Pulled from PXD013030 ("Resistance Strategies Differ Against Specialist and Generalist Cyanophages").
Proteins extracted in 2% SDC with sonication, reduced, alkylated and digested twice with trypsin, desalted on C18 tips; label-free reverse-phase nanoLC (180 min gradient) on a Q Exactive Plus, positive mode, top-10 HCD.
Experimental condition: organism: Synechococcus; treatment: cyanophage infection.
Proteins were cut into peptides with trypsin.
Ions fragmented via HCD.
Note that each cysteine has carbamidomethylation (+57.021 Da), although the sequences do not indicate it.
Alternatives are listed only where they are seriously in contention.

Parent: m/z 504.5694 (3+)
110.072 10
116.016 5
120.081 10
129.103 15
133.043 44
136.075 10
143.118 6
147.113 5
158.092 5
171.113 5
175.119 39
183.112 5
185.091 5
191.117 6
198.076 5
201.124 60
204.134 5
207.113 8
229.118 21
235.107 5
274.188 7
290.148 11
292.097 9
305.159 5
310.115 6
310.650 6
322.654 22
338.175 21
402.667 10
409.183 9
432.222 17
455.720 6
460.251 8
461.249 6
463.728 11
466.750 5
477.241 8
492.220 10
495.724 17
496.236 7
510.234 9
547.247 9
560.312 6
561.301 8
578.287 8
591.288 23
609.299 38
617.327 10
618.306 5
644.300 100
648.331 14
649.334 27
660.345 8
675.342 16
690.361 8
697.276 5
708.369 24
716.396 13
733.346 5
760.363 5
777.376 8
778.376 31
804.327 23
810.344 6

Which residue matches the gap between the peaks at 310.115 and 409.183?
Subtraction gives 99.068, which matches the residue mass of valine (V) (99.068).

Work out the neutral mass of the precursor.
Mass (neutral) 1510.686 Da, computed as (m/z − 1.00728) × 3.

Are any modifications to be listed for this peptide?
The answer is no.

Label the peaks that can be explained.
y1 175.119, y3 432.222, y4 547.247, y5 644.300, y5 2+ 322.654, y6 804.327, y6 2+ 402.667, b3 310.115, b4 409.183, b5 510.234, b6 609.299, b7 708.369, y1-NH3 158.092, b5-H2O 492.220, b6-H2O 591.288, b7-H2O 690.361, internal VT-H2O 183.112, internal VT 201.124, imm. H 110.072, imm. C(cam) 133.043

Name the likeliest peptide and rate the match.
GHDVTVVCPDQER
Confidence in the match: 99%

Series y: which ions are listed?
y1, y3, y4, y5 and y6.

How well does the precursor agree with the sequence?
The computed m/z is 504.5684; the error is therefore +1.9 ppm.